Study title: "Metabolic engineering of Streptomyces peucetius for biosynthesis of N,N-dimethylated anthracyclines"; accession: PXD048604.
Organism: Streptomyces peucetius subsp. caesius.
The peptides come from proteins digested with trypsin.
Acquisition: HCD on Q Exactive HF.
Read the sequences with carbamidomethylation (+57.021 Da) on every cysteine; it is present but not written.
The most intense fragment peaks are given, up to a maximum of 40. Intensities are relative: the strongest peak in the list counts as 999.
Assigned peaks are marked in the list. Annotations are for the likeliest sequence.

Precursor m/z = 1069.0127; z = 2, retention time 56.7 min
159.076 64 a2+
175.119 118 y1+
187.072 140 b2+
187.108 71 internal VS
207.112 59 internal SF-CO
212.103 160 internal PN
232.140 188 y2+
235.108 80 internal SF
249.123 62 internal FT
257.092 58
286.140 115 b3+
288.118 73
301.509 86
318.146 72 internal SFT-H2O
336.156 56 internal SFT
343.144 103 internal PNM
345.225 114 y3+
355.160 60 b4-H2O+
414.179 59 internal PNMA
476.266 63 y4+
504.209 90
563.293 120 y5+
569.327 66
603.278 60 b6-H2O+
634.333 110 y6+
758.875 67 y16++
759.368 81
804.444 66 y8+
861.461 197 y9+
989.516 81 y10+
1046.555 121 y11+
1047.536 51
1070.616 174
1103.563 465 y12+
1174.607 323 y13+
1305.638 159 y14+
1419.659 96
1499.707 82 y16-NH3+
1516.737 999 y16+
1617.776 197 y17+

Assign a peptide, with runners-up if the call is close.
1. GEVSFTPNMAGGQGGLASMIGR	0.99

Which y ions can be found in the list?
y1, y2, y3, y4, y5, y6, y8, y9, y10, y11, y12, y13, y14, y16 and y17.

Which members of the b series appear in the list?
b2 and b3.